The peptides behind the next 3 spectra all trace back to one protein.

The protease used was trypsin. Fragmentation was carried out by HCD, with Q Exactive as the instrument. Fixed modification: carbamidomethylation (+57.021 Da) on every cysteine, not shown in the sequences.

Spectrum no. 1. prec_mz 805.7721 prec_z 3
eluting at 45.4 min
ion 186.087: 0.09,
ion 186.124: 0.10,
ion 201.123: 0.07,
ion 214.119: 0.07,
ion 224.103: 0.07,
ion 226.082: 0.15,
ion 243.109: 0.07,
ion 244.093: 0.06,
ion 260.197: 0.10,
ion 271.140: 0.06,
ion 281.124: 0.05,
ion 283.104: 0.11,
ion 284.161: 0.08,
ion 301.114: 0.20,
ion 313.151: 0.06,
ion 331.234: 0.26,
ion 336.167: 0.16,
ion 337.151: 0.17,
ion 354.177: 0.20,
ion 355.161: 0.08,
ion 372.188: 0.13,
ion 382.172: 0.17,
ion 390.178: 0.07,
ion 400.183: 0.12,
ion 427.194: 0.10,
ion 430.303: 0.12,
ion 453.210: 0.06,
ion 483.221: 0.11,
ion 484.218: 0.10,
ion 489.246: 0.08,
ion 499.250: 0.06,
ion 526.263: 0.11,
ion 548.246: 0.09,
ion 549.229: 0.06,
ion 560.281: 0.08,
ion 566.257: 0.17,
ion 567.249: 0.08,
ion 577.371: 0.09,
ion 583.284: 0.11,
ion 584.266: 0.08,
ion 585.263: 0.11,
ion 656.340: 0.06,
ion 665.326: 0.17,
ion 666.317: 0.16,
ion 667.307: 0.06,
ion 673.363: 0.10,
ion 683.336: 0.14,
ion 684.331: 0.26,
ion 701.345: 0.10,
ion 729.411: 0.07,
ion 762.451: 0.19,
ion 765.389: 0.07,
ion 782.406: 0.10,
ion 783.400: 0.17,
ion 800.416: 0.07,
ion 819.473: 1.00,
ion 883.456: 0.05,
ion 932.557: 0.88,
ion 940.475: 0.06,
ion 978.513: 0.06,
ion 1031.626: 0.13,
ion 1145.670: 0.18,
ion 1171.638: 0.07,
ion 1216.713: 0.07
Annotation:
  819.473 y8
  932.557 y9
  331.234 y3
  301.114 b3
  762.451 y7
  1145.670 y11
  382.172 b4-H2O
  226.082 b2-H2O
  683.336 b7-H2O
  372.188 a4
  1031.626 y10
  400.183 b4
  430.303 y4
  526.263 PGSANV internal
  283.104 b3-H2O
  483.221 b5-H2O
  260.197 y2
  701.345 b7
  186.124 NV-CO internal
  427.194 PGSAN internal
  782.406 b8-H2O
  577.371 y5
  186.087 AN internal
  584.266 b6-H2O
  214.119 NV internal
  729.411 y15 2+
  243.109 GGQ internal
  1216.713 y12
  390.178 GGQF internal
  800.416 b8
  201.123 VT internal
  940.475 b10-H2O
  244.093 b2
  313.151 TGPG internal
  271.140 NGV internal
  883.456 b9-H2O
Top hit: ENGVTTVVTGPGSANVIGGQFVALK
Chance of being right: 99%

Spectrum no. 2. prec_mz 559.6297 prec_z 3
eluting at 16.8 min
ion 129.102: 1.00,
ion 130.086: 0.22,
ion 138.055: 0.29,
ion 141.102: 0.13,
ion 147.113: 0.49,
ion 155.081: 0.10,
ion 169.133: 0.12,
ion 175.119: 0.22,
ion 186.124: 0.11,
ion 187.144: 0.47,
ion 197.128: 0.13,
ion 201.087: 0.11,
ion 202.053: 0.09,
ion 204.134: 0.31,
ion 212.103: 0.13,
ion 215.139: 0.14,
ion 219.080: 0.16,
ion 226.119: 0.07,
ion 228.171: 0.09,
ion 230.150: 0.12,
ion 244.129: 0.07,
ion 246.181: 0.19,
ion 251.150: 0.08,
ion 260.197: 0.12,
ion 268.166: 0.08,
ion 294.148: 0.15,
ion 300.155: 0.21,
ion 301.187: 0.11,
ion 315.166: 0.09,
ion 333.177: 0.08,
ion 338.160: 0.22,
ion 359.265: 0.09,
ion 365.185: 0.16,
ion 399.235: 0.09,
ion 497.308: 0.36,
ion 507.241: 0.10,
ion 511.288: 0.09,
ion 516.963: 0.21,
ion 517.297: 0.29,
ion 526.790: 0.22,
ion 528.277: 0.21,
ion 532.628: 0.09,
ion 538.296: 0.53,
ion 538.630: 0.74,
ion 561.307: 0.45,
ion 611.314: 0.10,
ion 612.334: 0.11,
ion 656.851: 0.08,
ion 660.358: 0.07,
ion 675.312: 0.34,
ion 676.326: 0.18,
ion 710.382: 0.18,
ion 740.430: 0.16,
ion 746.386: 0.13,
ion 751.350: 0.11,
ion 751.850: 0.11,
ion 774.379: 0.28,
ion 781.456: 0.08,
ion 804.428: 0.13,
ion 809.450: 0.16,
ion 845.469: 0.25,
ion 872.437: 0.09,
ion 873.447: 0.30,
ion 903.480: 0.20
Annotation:
  129.102 y1-H2O
  538.630 p-CH4SO 3+ iso1
  538.296 p-CH4SO 3+
  147.113 y1
  561.307 y5
  497.308 y5-CH4SO
  675.312 b5
  873.447 b7
  774.379 b6
  130.086 y1-NH3
  338.160 b5 2+
  528.277 b4
  710.382 b6-CH4SO
  809.450 b7-CH4SO
  740.430 y7-CH4SO
  365.185 y3
  294.148 y2
  746.386 a6
  804.428 y7
  230.150 y2-CH4SO
  612.334 y6-CH4SO
  301.187 y3-CH4SO
  611.314 b5-CH4SO
  399.235 b3
  656.851 b11 2+
  268.166 PVA internal
Top hit: RIEEM[Oxidation]VVKDPVAM[Oxidation]K
Chance of being right: 99%

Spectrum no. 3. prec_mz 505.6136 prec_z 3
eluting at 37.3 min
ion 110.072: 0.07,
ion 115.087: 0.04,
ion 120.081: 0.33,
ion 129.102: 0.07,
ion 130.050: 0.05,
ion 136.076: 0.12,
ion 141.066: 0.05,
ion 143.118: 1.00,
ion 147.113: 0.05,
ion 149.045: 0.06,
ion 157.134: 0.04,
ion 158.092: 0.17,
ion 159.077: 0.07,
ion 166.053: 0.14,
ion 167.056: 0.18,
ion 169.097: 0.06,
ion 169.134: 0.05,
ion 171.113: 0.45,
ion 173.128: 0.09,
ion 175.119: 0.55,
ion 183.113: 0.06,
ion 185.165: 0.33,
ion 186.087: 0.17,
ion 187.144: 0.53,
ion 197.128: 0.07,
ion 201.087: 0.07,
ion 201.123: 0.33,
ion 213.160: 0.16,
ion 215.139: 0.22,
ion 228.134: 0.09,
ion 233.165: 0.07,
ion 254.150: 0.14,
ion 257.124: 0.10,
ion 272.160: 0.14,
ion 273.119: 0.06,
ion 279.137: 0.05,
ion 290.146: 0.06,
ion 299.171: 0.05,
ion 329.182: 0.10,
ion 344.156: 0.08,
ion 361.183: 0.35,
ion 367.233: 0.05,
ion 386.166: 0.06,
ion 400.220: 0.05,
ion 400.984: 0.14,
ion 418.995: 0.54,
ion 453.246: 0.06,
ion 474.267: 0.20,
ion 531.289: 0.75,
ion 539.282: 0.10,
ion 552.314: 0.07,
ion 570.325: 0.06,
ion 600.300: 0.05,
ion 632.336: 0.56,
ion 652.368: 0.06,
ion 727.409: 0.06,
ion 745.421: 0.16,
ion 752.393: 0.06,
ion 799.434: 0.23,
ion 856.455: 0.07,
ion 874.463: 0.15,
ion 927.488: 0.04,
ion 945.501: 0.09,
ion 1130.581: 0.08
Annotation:
  143.118 a2
  531.289 y5
  632.336 y6
  175.119 y1
  187.144 TI-CO internal
  171.113 b2
  361.183 y3
  201.123 VT internal
  215.139 TI internal
  474.267 y4
  158.092 y1-NH3
  186.087 NA internal
  745.421 y7
  874.463 y8
  254.150 b3-H2O
  272.160 b3
  329.182 TIN internal
  257.124 NAA internal
  173.128 VT-CO internal
  228.134 IN internal
  945.501 y9
  344.156 y3-NH3
  1130.581 y11
  197.128 TI-H2O internal
  856.455 y8-H2O
  552.314 b6-H2O
  201.087 AE internal
  159.077 TG internal
  290.146 y2
  727.409 y7-H2O
  273.119 y2-NH3
  183.113 VT-H2O internal
  752.393 b8-H2O
  386.166 NAAE internal
  570.325 b6
  299.171 INA internal
  400.220 TINA internal
  141.066 TG-H2O internal
  367.233 b4-H2O
  927.488 y9-H2O
Top hit: AVTINAAELTGIADR
Chance of being right: 99%

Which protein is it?
Amidohydrolase (Cthe_1777, A3DGB9, Acetivibrio thermocellus).

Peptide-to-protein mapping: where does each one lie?
ENGVTTVVTGPGSANVIGGQFVALK (113-137), RIEEMVVKDPVAMK (142-155), AVTINAAELTGIADR (341-355).

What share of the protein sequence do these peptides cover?
54 of its 400 residues (14%).